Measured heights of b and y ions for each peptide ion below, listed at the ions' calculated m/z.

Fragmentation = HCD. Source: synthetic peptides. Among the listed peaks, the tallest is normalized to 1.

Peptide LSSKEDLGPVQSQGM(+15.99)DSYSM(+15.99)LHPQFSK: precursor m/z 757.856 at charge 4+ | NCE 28
- 147.113 (rel. int. 0.084) y1
- 201.123 (rel. int. 0.194) b2
- 234.145 (rel. int. 0.101) y2
- 372.195 (rel. int. 0.037) y6(2+)
- 381.213 (rel. int. 0.116) y3
- 387.206 (rel. int. 0.028) b7(2+)
- 415.716 (rel. int. 0.073) b8(2+)
- 464.243 (rel. int. 0.336) b9(2+)
- 513.777 (rel. int. 0.163) b10(2+)
- 545.293 (rel. int. 0.062) b5
- 545.771 (rel. int. 0.058) y9(2+)
- 577.806 (rel. int. 0.085) b11(2+)
- 606.325 (rel. int. 0.838) y5
- 621.322 (rel. int. 0.100) b12(2+)
- 625.606 (rel. int. 0.069) y16(3+)
- 627.303 (rel. int. 0.099) y10(2+)
- 660.320 (rel. int. 0.130) b6
- 668.293 (rel. int. 0.081) y17(3+)
- 670.819 (rel. int. 0.211) y11(2+)
- 685.352 (rel. int. 0.044) b13(2+)
- 701.315 (rel. int. 0.042) y18(3+)
- 713.862 (rel. int. 0.049) b14(2+)
- 728.332 (rel. int. 0.292) y12(2+)
- 733.666 (rel. int. 0.099) y19(3+)
- 743.383 (rel. int. 0.164) y6
- 752.674 (rel. int. 0.175) y20(3+)
- 773.404 (rel. int. 0.262) b7
- 790.368 (rel. int. 0.048) y21(3+)
- 801.850 (rel. int. 0.128) y13(2+)
- 830.425 (rel. int. 1.000) b8
- 856.468 (rel. int. 0.075) y7
- 888.409 (rel. int. 0.046) b17(2+)
- 894.390 (rel. int. 0.221) y15(2+)
- 937.906 (rel. int. 0.653) y16(2+)
- 961.437 (rel. int. 0.120) b26(3+)
- 969.941 (rel. int. 0.086) b18(2+)
- 972.444 (rel. int. 0.067) y26(3+)
- 1001.935 (rel. int. 0.216) y17(2+)
- 1026.547 (rel. int. 0.404) b10
- 1090.535 (rel. int. 0.114) y9
- 1154.605 (rel. int. 0.090) b11
- 1253.598 (rel. int. 0.062) y10
- 1340.630 (rel. int. 0.047) y11

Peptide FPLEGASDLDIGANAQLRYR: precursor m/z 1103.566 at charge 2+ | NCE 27
- 175.119 (rel. int. 0.176) y1
- 338.182 (rel. int. 0.084) y2
- 487.255 (rel. int. 0.062) b4
- 581.328 (rel. int. 0.283) y10(2+)
- 615.314 (rel. int. 0.073) b6
- 695.383 (rel. int. 0.650) y12(2+)
- 796.413 (rel. int. 0.061) y14(2+)
- 817.373 (rel. int. 0.413) b8
- 860.442 (rel. int. 0.477) y16(2+)
- 924.964 (rel. int. 0.052) y17(2+)
- 981.506 (rel. int. 0.198) y18(2+)
- 1045.484 (rel. int. 0.818) b10
- 1048.565 (rel. int. 0.071) y9
- 1158.568 (rel. int. 0.058) b11
- 1161.649 (rel. int. 1.000) y10
- 1276.676 (rel. int. 0.052) y11
- 1389.760 (rel. int. 0.319) y12

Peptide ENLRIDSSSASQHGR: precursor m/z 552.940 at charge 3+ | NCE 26
- 175.119 (rel. int. 0.075) y1
- 185.103 (rel. int. 0.219) y3(2+)
- 232.140 (rel. int. 0.200) y2
- 292.649 (rel. int. 0.451) y5(2+)
- 328.167 (rel. int. 0.211) y6(2+)
- 369.199 (rel. int. 0.536) y3
- 371.683 (rel. int. 0.362) y7(2+)
- 415.199 (rel. int. 0.081) y8(2+)
- 458.715 (rel. int. 0.336) y9(2+)
- 497.258 (rel. int. 0.351) y4
- 580.781 (rel. int. 0.071) b11(2+)
- 584.290 (rel. int. 1.000) y5
- 655.327 (rel. int. 0.534) y6
- 707.363 (rel. int. 0.100) y13(2+)
- 713.339 (rel. int. 0.219) b13(2+)
- 741.389 (rel. int. 0.253) b6
- 742.359 (rel. int. 0.456) y7
- 764.385 (rel. int. 0.073) y14(2+)
- 828.421 (rel. int. 0.207) b7
- 915.453 (rel. int. 0.248) b8
- 916.423 (rel. int. 0.084) y9
- 1002.485 (rel. int. 0.174) b9
- 1073.522 (rel. int. 0.081) b10